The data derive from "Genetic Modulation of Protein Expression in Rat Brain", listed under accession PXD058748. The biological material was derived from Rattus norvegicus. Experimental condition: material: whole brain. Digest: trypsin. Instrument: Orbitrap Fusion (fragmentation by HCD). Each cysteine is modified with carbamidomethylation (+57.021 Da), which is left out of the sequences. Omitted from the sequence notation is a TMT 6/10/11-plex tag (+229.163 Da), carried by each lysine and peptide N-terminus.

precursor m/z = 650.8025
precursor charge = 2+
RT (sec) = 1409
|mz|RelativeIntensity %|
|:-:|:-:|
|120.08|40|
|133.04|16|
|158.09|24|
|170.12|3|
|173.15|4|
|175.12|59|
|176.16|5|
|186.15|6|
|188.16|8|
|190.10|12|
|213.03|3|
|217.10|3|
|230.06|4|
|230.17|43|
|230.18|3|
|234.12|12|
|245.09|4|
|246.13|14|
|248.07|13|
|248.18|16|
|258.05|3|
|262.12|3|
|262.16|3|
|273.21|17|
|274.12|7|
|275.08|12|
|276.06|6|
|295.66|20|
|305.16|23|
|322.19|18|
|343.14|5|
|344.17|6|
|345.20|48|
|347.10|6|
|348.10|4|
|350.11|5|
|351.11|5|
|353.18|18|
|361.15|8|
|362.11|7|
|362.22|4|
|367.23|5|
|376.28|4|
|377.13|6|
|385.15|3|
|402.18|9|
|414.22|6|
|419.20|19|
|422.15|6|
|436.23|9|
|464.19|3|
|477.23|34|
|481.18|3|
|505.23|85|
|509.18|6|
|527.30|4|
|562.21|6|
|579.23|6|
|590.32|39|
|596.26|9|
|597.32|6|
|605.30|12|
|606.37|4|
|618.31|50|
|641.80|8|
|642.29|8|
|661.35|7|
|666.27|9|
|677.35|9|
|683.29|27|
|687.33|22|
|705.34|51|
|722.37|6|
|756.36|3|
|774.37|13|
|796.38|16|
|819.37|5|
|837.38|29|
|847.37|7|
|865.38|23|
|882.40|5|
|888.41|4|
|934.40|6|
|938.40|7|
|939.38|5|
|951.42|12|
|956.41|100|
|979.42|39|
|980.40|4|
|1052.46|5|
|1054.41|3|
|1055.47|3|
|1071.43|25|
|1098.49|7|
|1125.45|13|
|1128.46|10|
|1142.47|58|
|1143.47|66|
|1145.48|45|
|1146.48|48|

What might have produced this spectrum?
DCISCNFR
Reliability: 99%

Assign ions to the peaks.
y7 = 956.41, b2 = 505.23, y1 = 175.12, b4 = 705.34, b3 = 618.31, b1 = 345.20, tag ion = 230.17, F immonium = 120.08, b6 = 979.42, a3 = 590.32, a2 = 477.23, a5 = 837.38, y5 = 683.29, y1-NH3 = 158.09, y2-NH3 = 305.16, b5 = 865.38, b4-H2O = 687.33, y3-NH3 = 419.20, y2 = 322.19, C(cam) immonium = 133.04, y6 = 796.38, internal CI-CO = 246.13, internal SC = 248.07, internal CN = 275.08, internal NF-CO = 234.12, a6 = 951.42, y3 = 436.23, y4 = 596.26, a4 = 677.35, y5-NH3 = 666.27, precursor-H2O++ = 641.80, precursor-NH3++ = 642.29, internal CIS = 361.15, internal CI = 274.12, internal SCN = 362.11, b5-H2O = 847.37, y7-H2O = 938.40, y4-NH3 = 579.23, internal CNF = 422.15, internal SCNF = 509.18, internal CIS-H2O = 343.14, y7-NH3 = 939.38, internal SC-H2O = 230.06, internal NF = 262.12